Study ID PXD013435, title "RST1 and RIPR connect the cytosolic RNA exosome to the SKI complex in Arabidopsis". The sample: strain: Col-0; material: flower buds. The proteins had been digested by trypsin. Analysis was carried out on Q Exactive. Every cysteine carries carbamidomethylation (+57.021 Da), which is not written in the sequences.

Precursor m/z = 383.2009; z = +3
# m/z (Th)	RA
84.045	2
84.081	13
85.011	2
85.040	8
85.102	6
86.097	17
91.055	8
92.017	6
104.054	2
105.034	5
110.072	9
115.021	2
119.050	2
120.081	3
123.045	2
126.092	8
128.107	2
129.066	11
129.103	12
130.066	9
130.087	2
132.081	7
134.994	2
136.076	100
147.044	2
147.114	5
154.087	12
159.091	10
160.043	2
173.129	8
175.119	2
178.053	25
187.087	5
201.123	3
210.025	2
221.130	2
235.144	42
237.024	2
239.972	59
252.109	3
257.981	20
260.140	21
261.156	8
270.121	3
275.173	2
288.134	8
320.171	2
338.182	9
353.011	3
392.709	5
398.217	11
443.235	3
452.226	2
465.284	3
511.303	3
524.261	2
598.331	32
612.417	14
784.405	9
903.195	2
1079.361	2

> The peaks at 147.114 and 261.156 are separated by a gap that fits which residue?
The residue matching the gap of 114.042 is asparagine (N), residue mass 114.043.

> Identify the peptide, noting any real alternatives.
YVTWSLHNK (confidence 0.99)

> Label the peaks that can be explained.
imm. Y: 136.076
a2: 235.144
y5: 598.331
int(TW-CO): 260.140
imm. L/I: 86.097
imm. K-NH3: 84.081
y1-H2O: 129.103
y3: 398.217
imm. W: 159.091
imm. H: 110.072
y6: 784.405
int(SLH): 338.182
int(TW): 288.134
int(VT-CO): 173.129
y2: 261.156
y6^2+: 392.709
y1: 147.114
y4: 511.303
y7^2+: 443.235
int(HN): 252.109
int(VT): 201.123
int(WSLH): 524.261
y1-NH3: 130.087
int(SLHN): 452.226
int(SLH-H2O): 320.171

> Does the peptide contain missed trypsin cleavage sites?
No missed cleavages.

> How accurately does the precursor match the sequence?
The computed m/z is 383.2013; the error is therefore -1.2 ppm.

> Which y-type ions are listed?
y1, y2, y3, y4, y5, y6 and y7.